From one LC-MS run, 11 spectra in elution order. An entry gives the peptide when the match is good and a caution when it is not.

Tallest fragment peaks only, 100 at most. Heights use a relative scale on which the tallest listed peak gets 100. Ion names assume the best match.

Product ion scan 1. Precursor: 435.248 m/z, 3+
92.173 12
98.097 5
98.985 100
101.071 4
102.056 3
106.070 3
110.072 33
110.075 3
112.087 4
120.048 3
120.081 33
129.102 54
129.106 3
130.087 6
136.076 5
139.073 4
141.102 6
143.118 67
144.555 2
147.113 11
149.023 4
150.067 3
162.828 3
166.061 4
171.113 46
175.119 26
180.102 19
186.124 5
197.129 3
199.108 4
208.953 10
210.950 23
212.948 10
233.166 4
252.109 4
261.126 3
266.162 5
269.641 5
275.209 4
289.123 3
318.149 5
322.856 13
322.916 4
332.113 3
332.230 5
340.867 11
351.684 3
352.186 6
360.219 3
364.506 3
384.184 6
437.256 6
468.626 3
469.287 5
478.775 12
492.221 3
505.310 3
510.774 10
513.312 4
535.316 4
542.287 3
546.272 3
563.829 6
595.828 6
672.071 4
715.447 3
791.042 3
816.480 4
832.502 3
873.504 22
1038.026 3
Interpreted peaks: Imm-H = 110.07, y1-H2O = 129.10, y1-NH3 = 130.09, a2 = 143.12, y1 = 147.11, b2 = 171.11, internal-GIM(ox) = 318.15, y2 = 332.23, y5²⁺ = 360.22, y7²⁺ = 437.26, y3 = 469.29, y8-CH4SO²⁺ = 478.78, y8²⁺ = 510.77, internal-PGHIH = 542.29, y10-CH4SO²⁺ = 563.83, y10²⁺ = 595.83, y7 = 873.50
Call: IGIM(ox)PGHIHK(cam)K (45%); else IGIM(ox)PGHIH(cam)KK (25%); else another sequence or form (30%)

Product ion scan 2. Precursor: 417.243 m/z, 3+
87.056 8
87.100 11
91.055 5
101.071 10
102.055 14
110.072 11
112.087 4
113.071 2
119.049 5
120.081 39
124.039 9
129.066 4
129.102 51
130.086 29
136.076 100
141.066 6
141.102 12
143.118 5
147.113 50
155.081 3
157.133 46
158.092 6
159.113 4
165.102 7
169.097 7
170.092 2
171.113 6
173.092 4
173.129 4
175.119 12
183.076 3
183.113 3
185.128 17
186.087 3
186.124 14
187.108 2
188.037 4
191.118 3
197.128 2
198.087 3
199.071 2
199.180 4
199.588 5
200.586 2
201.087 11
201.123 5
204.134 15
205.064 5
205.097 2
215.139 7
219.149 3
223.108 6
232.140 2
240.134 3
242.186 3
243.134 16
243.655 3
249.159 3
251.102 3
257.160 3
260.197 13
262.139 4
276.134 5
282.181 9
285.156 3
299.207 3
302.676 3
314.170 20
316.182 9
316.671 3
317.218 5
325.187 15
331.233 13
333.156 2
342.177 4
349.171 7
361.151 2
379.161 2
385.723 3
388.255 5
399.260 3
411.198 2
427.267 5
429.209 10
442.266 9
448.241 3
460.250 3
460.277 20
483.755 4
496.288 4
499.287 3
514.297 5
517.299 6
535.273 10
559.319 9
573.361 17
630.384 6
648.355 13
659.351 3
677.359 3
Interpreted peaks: Imm-Q = 101.07, Imm-E = 102.06, y1-H2O = 129.10, y1-NH3 = 130.09, Imm-Y = 136.08, b2-H2O²⁺ = 141.10, a1 = 143.12, y1 = 147.11, b1 = 171.11, y2-H2O = 242.19, y2 = 260.20, b2-NH3 = 282.18, b2 = 299.21, internal-LEA = 314.17, y3 = 331.23, internal-QSY-H2O = 361.15, internal-QSY = 379.16, b3 = 427.27, y4-H2O = 442.27, b7²⁺ = 460.25, y4 = 460.28, b4-H2O = 496.29, b4 = 514.30, y5 = 573.36, b5-H2O = 659.35, b5 = 677.36
Call: (cam)-IKQSYLEAIK (80%); else IK(cam)QSYLEAIK (10%)

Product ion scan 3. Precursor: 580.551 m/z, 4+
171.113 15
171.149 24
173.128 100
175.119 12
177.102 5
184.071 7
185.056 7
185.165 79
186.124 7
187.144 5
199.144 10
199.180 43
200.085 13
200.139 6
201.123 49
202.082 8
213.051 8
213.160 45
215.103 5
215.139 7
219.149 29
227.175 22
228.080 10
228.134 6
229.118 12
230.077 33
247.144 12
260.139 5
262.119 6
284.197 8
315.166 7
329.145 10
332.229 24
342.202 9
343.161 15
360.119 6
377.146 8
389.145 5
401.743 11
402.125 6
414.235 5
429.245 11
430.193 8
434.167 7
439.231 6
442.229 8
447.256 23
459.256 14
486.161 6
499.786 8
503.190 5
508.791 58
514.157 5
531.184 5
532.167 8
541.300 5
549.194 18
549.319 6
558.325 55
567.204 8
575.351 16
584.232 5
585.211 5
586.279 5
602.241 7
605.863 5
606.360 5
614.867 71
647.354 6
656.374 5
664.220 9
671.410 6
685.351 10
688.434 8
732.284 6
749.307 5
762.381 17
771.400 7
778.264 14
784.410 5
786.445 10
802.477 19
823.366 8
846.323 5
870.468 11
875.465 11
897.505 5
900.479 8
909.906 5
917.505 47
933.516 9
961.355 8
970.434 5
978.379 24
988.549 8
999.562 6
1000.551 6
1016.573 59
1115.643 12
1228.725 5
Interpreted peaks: internal-VV-CO = 171.15, a2 = 173.13, internal-LV-CO = 185.17, internal-GK = 186.12, internal-VV = 199.14, internal-IL-CO = 199.18, internal-LN-CO = 200.14, b2 = 201.12, internal-ND-CO = 202.08, internal-LV = 213.16, internal-VD = 215.10, internal-IL = 227.18, internal-LN = 228.13, internal-DI = 229.12, internal-ND = 230.08, internal-FN = 262.12, b3 = 315.17, internal-VDN = 329.15, y3 = 332.23, internal-DIL = 342.20, internal-LND = 343.16, internal-FND = 377.15, y7²⁺ = 401.74, internal-NDN(deam)G = 402.13, internal-LKDG = 414.24, y4-H2O = 429.25, b4 = 430.19, internal-N(deam)GFN = 434.17, internal-VDNL = 442.23, y4 = 447.26, y8²⁺ = 459.26, y9-H2O²⁺ = 499.79, y9²⁺ = 508.79, y10-H2O²⁺ = 549.32, y10²⁺ = 558.33, y5 = 575.35, b6-H2O = 584.23, b6-NH3 = 585.21, b6 = 602.24, y11-H2O²⁺ = 605.86, y11-H2O²⁺ iso1 = 606.36, y11²⁺ = 614.87, y12²⁺ = 671.41, y6 = 688.43, b7-NH3 = 732.28, b7 = 749.31, y7 = 802.48, b8-NH3 = 846.32, y8-NH3 = 900.48, y8 = 917.51, b9-NH3 = 961.36, b9 = 978.38, y9 = 1016.57, y10 = 1115.64, y11 = 1228.73
Call: SLNDN(deam)GFNDILVVDNLKDGKK (95%)
Modified residues: deamidation on N5
Chemical formula: C100H163N27O36
Monoisotopic mass: 2318.1754 Da
Cleavages seen: 15 of 20
Order not shown by the fragments: S1-L2, N5-G6, N8-D9, G19-K21

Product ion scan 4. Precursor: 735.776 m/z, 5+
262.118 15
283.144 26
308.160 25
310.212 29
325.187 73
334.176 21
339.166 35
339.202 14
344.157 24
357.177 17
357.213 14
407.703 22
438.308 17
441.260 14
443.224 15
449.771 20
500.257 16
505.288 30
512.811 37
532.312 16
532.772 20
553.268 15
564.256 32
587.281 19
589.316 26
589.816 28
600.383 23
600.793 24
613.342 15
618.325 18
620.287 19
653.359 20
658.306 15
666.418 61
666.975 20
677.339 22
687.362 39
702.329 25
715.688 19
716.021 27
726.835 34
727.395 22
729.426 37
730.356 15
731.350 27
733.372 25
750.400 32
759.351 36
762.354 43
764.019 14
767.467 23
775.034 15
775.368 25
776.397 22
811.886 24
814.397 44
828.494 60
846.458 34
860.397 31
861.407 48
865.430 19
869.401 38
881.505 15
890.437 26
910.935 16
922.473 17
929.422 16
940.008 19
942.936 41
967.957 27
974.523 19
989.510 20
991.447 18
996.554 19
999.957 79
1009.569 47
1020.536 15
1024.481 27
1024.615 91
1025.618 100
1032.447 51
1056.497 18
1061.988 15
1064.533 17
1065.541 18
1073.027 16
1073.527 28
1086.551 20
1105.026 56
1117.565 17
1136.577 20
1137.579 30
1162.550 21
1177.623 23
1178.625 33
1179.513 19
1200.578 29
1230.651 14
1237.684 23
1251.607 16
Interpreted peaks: internal-PLV = 310.21, internal-INP = 325.19, internal-QVE-H2O = 339.17, b3-H2O = 339.20, internal-TNQ = 344.16, internal-QVE = 357.18, b3 = 357.21, y6²⁺ = 407.70, internal-KPLV = 438.31, b8²⁺ = 441.26, internal-VTNQ = 443.22, y4-CH4SO = 500.26, b9²⁺ = 505.29, y4 = 564.26, internal-PLNFD = 587.28, y10²⁺ = 600.79, y5-CH4SO = 613.34, internal-PLVTNQ = 653.36, y11²⁺ = 658.31, b6 = 666.42, y17³⁺ = 666.98, y5 = 677.34, y12²⁺ = 726.84, y13-CH4SO²⁺ = 730.36, y6-CH4SO = 750.40, y13²⁺ = 762.35, b7 = 767.47, y20³⁺ = 775.03, y20³⁺ iso1 = 775.37, y14²⁺ = 811.89, y6 = 814.40, y15-H2O²⁺ = 860.40, y7-CH4SO = 865.43, y15²⁺ = 869.40, b8 = 881.51, y16-CH4SO²⁺ = 910.94, y7 = 929.42, y16²⁺ = 942.94, y17-CH4SO²⁺ = 967.96, y17-NH3²⁺ = 991.45, y17²⁺ = 999.96, b9 = 1009.57, y18²⁺ = 1056.50, y19-CH4SO²⁺ = 1073.03, y19-CH4SO²⁺ iso1 = 1073.53, y19²⁺ = 1105.03, y10-CH4SO = 1136.58, y10-CH4SO iso1 = 1137.58, y10 = 1200.58, b11 = 1237.68, y11-CH4SO = 1251.61
Call: LDKPLVTNQVEINPLNFDVAHDGTLDHLQM(ox)NR as its M+2 isotope (95%)
Modified residues: oxidation on M30
Chemical formula: C159H254N46O52S
Monoisotopic mass: 3671.8366 Da
Cleavages seen: 21 of 31
Order not shown by the fragments: L1-K3, P4-V6, V10-E11, G23-L25, Q29-R32

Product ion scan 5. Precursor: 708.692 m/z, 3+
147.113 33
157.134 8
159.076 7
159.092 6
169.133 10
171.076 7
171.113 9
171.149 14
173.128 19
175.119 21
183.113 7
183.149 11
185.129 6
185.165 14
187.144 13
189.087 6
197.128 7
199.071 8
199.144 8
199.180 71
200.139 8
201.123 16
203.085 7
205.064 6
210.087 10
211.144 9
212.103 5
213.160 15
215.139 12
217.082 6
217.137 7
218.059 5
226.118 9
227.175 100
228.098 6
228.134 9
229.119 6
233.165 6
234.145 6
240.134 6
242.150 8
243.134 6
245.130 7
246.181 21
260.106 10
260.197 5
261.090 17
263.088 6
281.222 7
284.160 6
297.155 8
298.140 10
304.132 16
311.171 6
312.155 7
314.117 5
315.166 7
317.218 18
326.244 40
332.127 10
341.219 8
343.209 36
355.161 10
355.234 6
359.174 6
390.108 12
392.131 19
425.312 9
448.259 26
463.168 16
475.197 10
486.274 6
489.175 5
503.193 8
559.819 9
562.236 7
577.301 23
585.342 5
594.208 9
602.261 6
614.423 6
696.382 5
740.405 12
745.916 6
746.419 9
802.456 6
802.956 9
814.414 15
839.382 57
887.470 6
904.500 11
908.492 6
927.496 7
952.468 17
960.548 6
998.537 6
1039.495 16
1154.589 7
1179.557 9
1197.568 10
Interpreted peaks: y1 = 147.11, a2 = 199.18, b2 = 227.18, internal-GLG = 228.13, y2 = 246.18, internal-EMA-H2O = 314.12, y3 = 317.22, b3 = 326.24, internal-EMA = 332.13, internal-VVC(cam) = 359.17, internal-C(cam)GN(deam)G = 390.11, internal-MME = 392.13, b4 = 425.31, y4 = 448.26, internal-MEMA = 463.17, y5 = 577.30, b5 = 585.34, b8 = 814.41, y7 = 839.38, b9 = 927.50, y8 = 952.47, y9 = 1039.50, b12-H2O = 1154.59, y11-H2O = 1179.56, y11 = 1197.57
Call: ILVVC(cam)GN(deam)GLGTSLMMEMAVK (95%)
Modified residues: carbamidomethylation on C5 and deamidation on N7
Chemical formula: C90H158N22O28S4
Monoisotopic mass: 2123.0499 Da
Cleavages seen: 14 of 19
Order not shown by the fragments: G6-G8, G10-T11

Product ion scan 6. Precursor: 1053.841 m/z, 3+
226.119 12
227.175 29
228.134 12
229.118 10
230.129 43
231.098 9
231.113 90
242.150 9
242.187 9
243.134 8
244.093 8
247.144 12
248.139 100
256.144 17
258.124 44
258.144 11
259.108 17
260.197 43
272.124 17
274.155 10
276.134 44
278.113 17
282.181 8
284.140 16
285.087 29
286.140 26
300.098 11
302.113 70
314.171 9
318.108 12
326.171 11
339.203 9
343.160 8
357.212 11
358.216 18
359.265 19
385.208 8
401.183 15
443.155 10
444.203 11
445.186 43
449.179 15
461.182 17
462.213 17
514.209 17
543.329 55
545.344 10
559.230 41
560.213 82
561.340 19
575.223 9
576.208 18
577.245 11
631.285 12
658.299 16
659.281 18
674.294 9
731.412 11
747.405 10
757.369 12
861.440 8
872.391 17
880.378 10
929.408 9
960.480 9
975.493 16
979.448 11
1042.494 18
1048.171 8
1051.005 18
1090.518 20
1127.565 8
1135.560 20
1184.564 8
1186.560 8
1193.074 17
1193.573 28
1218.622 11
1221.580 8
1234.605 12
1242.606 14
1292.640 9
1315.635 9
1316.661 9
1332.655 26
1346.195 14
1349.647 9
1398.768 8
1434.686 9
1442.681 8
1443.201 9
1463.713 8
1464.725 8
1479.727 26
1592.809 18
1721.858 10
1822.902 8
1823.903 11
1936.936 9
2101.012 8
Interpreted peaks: internal-TE = 231.10, y2-H2O = 242.19, internal-EL = 243.13, a2 = 248.14, b2-H2O = 258.12, b2-NH3 = 259.11, y2 = 260.20, internal-VDG = 272.12, b2 = 276.13, internal-YN = 278.11, internal-DGL = 286.14, internal-WD = 302.11, internal-DVV = 314.17, y3 = 359.27, internal-VDGL = 385.21, internal-WDV = 401.18, b3-H2O = 444.20, b3-NH3 = 445.19, internal-FWD = 449.18, b3 = 462.21, y4-H2O = 543.33, b4-H2O = 559.23, b4-NH3 = 560.21, y4 = 561.34, b4 = 577.25, b5-H2O = 658.30, b5-NH3 = 659.28, y6 = 747.41, b6-H2O = 757.37, y7 = 861.44, b7-H2O = 872.39, b8-H2O = 929.41, y8 = 975.49, b9-H2O = 1042.49, prec-NH3³⁺ = 1048.17, y9 = 1090.52, y19²⁺ = 1135.56, y20-NH3²⁺ = 1184.56, y20²⁺ = 1193.07, y20²⁺ iso1 = 1193.57, y10 = 1218.62, y21²⁺ = 1242.61, y11-NH3 = 1315.64, y11 = 1332.66, y23²⁺ = 1349.65, y24²⁺ = 1442.68, y12 = 1479.73, y13 = 1592.81, y14 = 1721.86, y15 = 1822.90, y15 iso1 = 1823.90, y16 = 1936.94
Call: QFWDVVDGLYNTELFNKDNNGEW(ox)VLK (75%); else another sequence or form (25%)

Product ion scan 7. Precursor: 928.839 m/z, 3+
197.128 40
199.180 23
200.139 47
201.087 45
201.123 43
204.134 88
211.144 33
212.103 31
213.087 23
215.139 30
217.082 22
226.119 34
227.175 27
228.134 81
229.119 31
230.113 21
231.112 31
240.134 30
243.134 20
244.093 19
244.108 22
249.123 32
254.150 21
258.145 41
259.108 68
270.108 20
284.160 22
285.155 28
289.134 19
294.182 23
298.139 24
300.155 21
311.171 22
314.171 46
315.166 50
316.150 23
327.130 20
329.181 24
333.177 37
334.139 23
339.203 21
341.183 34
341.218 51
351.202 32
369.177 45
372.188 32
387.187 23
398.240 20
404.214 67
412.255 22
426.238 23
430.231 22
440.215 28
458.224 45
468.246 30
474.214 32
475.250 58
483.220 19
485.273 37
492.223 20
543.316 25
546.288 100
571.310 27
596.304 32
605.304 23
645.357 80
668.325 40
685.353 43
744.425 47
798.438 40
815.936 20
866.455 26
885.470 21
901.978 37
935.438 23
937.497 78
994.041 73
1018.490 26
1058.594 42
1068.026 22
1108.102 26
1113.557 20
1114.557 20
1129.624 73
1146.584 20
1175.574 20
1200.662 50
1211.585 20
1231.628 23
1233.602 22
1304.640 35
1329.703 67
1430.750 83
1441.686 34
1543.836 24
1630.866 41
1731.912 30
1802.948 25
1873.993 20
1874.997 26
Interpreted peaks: internal-LT-H2O = 197.13, internal-II-CO = 199.18, internal-LN-CO = 200.14, internal-AE = 201.09, internal-SL = 201.12, y2 = 204.13, internal-LT = 215.14, internal-ES = 217.08, internal-II = 227.18, internal-LN = 228.13, internal-SGL-H2O = 240.13, internal-SGL = 258.15, internal-GLN = 285.16, b3 = 314.17, y3-H2O = 315.17, y3-NH3 = 316.15, y3 = 333.18, internal-LNI = 341.22, internal-SGLN = 372.19, y4-NH3 = 387.19, internal-GLNI = 398.24, y4 = 404.21, internal-NIIA = 412.26, a5 = 430.23, b5-H2O = 440.22, b5 = 458.22, y5 = 475.25, internal-AEK(cam)V = 485.27, a6 = 543.32, y6 = 546.29, b6 = 571.31, y7 = 645.36, b7-NH3 = 668.33, b7 = 685.35, y8 = 744.43, b8 = 798.44, y16²⁺ = 815.94, y17²⁺ = 866.46, y18²⁺ = 901.98, y19²⁺ = 937.50, y20²⁺ = 994.04, y10 = 1058.59, y11 = 1129.62, y12 = 1200.66, y13 = 1329.70, y14 = 1430.75, y15 = 1543.84, y16 = 1630.87, y17 = 1731.91, y18 = 1802.95, y19 = 1873.99, y19 iso1 = 1875.00
Call: LAESGLNIIAATSLTEAAEK(cam)VVAAAEGK (65%); else LAESGLNIIAATSLTEAAE(cam)KVVAAAEGK (10%); else another sequence or form (25%)

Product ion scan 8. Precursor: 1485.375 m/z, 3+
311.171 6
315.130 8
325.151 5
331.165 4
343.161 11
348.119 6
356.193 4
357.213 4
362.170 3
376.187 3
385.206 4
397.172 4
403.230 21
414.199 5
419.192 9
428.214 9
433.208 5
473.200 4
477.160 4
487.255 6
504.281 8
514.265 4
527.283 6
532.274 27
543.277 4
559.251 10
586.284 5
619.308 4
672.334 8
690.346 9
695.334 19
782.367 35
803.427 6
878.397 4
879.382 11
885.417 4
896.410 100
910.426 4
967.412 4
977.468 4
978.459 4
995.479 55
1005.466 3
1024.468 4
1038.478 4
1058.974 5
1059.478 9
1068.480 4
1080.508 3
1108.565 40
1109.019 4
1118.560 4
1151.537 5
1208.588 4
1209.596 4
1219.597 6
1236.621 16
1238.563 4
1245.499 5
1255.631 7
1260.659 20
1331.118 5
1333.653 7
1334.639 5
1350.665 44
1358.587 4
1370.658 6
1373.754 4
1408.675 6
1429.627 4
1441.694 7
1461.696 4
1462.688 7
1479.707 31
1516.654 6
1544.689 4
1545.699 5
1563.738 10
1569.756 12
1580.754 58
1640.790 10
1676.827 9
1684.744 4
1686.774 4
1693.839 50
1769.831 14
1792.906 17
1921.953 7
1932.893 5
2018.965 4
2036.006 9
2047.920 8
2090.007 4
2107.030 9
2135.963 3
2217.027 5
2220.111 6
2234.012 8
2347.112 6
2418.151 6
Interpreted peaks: internal-DAQ = 315.13, internal-NEV-H2O = 325.15, internal-NEV = 343.16, internal-NQL = 356.19, internal-VGLS = 357.21, b3 = 362.17, internal-DVGL = 385.21, y3 = 403.23, internal-ANEV = 414.20, b4 = 419.19, internal-LANE = 428.21, internal-TENQ = 473.20, a5 = 504.28, b5-H2O = 514.27, b5 = 532.27, b6 = 619.31, b7-H2O = 672.33, b7 = 690.35, y5 = 695.33, y6 = 782.37, b8 = 803.43, y7-H2O = 878.40, y7-NH3 = 879.38, b17²⁺ = 885.42, y7 = 896.41, y8-H2O = 977.47, y8-NH3 = 978.46, y8 = 995.48, b19²⁺ = 1024.47, b20-H2O²⁺ = 1058.97, b20-H2O²⁺ iso1 = 1059.48, y9 = 1108.57, y10-NH3 = 1219.60, y10 = 1236.62, b12 = 1255.63, b25²⁺ = 1331.12, y11 = 1350.67, b13 = 1370.66, b14 = 1441.69, y12-H2O = 1461.70, y12-NH3 = 1462.69, y12 = 1479.71, y13-NH3 = 1563.74, b15 = 1569.76, y13 = 1580.75, b16 = 1640.79, y14 = 1693.84, b17 = 1769.83, y15 = 1792.91, y16 = 1921.95, b18 = 1932.89, y17-NH3 = 2018.97, y17 = 2036.01, b19 = 2047.92, y18-NH3 = 2090.01, y18 = 2107.03, y19 = 2220.11, b21 = 2234.01, b22 = 2347.11, b23 = 2418.15
Call: FDVGLSAITDVHDAQAEYDSVLANEVLTENQLVNSYEDLR as its M+1 isotope (90%)
Modified residues: none
Chemical formula: C193H298N50O71
Monoisotopic mass: 4452.1245 Da
Cleavages seen: 30 of 39
Order not shown by the fragments: F1-V3, T9-H12, S20-V21, Y36-E37, D38-R40

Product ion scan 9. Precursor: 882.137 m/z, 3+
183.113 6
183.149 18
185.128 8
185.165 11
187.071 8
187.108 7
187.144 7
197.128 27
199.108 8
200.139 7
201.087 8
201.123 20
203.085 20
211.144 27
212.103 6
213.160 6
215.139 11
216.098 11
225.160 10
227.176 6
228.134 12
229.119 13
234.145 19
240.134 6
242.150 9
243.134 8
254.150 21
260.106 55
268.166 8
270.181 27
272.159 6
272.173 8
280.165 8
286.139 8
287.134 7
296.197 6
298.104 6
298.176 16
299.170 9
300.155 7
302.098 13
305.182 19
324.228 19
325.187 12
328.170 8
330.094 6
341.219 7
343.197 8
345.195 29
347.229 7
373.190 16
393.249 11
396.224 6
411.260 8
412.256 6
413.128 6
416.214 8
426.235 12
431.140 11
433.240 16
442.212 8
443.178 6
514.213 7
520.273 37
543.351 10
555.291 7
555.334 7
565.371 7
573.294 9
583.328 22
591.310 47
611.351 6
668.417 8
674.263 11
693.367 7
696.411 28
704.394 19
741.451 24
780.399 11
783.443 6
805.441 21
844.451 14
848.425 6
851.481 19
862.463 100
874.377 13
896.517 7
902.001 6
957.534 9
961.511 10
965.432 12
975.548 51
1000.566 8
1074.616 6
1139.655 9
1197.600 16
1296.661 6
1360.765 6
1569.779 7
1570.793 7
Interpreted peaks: internal-IS-H2O = 183.11, internal-LP-CO = 183.15, internal-LA = 185.13, internal-VI-CO = 185.17, internal-AD = 187.07, internal-TL-CO = 187.14, internal-TL-H2O = 197.13, internal-EA = 201.09, internal-IS = 201.12, b2 = 203.09, internal-LP = 211.14, internal-VI = 213.16, internal-TL = 215.14, internal-SQ = 216.10, internal-LI = 227.18, internal-VE = 229.12, y2 = 234.15, internal-IGT-H2O = 254.15, b3 = 260.11, internal-GLP = 268.17, internal-VIG = 270.18, internal-IGT = 272.16, internal-GVE = 286.14, internal-ASQ = 287.13, internal-VEA = 300.16, internal-ADD = 302.10, y3 = 305.18, internal-LPL = 324.23, internal-GTLA = 343.20, a4 = 345.20, b4 = 373.19, internal-PLIS = 411.26, y4-NH3 = 416.21, internal-EADD = 431.14, y4 = 433.24, y5 = 520.27, a6 = 555.33, y6-H2O = 573.29, b6 = 583.33, y6 = 591.31, a7 = 668.42, b7 = 696.41, y7 = 704.39, b8 = 783.44, y8 = 805.44, y9-H2O = 844.45, y9 = 862.46, y10-H2O = 957.53, y10 = 975.55, y11 = 1074.62, b12 = 1139.66, b16 = 1569.78, b16 iso1 = 1570.79
Call: AMGLPLISISGVEADDVIGTLASQASK as its M+1 isotope (99%)
Modified residues: none
Chemical formula: C114H195N29O40S
Monoisotopic mass: 2642.3837 Da
Cleavages seen: 17 of 26
Order not shown by the fragments: A1-M2, P5-L6, I9-V12, E13-D16, S26-K27

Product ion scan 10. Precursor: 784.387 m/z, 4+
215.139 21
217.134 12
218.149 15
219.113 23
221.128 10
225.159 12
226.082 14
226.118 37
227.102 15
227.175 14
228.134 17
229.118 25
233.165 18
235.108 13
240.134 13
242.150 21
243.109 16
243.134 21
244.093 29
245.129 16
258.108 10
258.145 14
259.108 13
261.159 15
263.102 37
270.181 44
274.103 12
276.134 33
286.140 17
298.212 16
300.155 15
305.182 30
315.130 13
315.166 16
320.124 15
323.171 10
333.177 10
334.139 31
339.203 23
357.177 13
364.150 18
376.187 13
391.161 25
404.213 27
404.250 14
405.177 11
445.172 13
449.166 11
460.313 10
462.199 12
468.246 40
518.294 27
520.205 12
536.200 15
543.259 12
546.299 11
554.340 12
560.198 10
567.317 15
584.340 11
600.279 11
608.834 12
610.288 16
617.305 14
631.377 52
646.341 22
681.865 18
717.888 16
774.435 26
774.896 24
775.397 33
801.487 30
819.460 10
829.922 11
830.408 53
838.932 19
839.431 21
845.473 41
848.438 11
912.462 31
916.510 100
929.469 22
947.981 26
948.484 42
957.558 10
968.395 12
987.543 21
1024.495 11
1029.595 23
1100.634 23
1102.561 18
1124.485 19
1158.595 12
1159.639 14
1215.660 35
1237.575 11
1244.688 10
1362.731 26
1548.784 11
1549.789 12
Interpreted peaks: internal-GLA = 242.15, internal-AEG = 258.11, b3 = 270.18, internal-SGE = 274.10, internal-DGL = 286.14, internal-DAI = 300.16, internal-QDA = 315.13, y3-H2O = 315.17, internal-FDG = 320.12, y3 = 333.18, internal-GEF = 334.14, internal-DGLA = 357.18, internal-LFD = 376.19, internal-FQD = 391.16, y4 = 404.21, internal-AFDA = 405.18, internal-GEFD = 449.17, internal-AFQD = 462.20, y6 = 646.34, y13²⁺ = 681.87, y7 = 774.44, y15²⁺ = 774.90, y15²⁺ iso1 = 775.40, y16-H2O²⁺ = 829.92, y16-NH3²⁺ = 830.41, y16²⁺ = 838.93, y16²⁺ iso1 = 839.43, y8 = 845.47, y17²⁺ = 912.46, y9 = 916.51, y18²⁺ = 947.98, y18²⁺ iso1 = 948.48, y10 = 1029.60, y11 = 1100.63, b11 = 1124.49, y12 = 1215.66, b12 = 1237.58, y13 = 1362.73, y15 = 1548.78, y15 iso1 = 1549.79
Call: GVLFDSGEFDGLAFQDAFDAIAAKLEAEGK as its M+3 isotope (99%)
Modified residues: none
Chemical formula: C142H211N33O47
Monoisotopic mass: 3130.5135 Da
Cleavages seen: 16 of 29
Order not shown by the fragments: G1-L3, F4-G11, D16-A17, L25-E26, E28-K30

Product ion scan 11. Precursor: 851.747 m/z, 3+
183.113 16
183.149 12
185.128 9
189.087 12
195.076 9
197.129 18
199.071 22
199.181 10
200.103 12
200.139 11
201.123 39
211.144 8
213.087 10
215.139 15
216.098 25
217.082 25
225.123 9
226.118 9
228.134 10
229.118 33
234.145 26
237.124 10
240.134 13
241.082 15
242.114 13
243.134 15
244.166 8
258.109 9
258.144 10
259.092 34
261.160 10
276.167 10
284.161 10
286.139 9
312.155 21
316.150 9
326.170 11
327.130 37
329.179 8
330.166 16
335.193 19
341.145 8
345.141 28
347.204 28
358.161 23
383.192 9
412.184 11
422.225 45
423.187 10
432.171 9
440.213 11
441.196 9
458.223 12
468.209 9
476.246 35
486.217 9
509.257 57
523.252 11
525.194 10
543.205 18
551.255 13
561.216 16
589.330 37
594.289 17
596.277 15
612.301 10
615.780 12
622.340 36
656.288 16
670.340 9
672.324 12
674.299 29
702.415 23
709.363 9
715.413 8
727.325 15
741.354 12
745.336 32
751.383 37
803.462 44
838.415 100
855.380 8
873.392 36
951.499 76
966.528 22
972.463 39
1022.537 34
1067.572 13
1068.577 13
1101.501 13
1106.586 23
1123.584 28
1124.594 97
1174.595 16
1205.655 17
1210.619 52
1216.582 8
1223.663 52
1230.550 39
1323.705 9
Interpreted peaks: internal-IS-H2O = 183.11, internal-LA = 185.13, a2 = 189.09, b2-H2O = 199.07, internal-AQ = 200.10, internal-QV-CO = 200.14, internal-IS = 201.12, internal-EL-CO = 215.14, internal-QS = 216.10, b2 = 217.08, internal-EL-H2O = 225.12, internal-QV = 228.13, internal-VE = 229.12, y2 = 234.15, internal-EE-H2O = 241.08, internal-EL = 243.13, internal-EE = 259.09, internal-SEL-H2O = 312.16, b3-H2O = 327.13, internal-SEL = 330.17, y3 = 335.19, b3 = 345.14, internal-VEE = 358.16, y4 = 422.23, b4 = 432.17, internal-QSEL = 458.22, internal-QVEE = 486.22, y5 = 509.26, b5-H2O = 543.21, b5 = 561.22, y6 = 622.34, b6-H2O = 656.29, b6 = 674.30, b7-H2O = 727.33, b7 = 745.34, y7 = 751.38, y8 = 838.42, b8-H2O = 855.38, b8 = 873.39, y9 = 951.50, b9 = 972.46, y10 = 1022.54, b10 = 1101.50, y11 = 1123.58, y12 = 1210.62, b11 = 1230.55, y13 = 1323.71
Call: N(deam)TQSELAQVEEISTAISELSSTSK (90%)
Modified residues: deamidation on N1
Chemical formula: C105H177N27O46
Monoisotopic mass: 2552.2341 Da
Cleavages seen: 21 of 23
Order not shown by the fragments: N1-T2, S23-K24

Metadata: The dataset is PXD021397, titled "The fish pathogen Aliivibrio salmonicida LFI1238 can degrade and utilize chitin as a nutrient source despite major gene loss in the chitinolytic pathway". Organism of origin: Aliivibrio salmonicida LFI1238. Experimental condition: strain: LFI1238; medium: minimal medium with 1% beta-chitin as sole carbon source; time: mid-exponential phase. Proteolytic enzyme: trypsin. Setup: Q Exactive, HCD.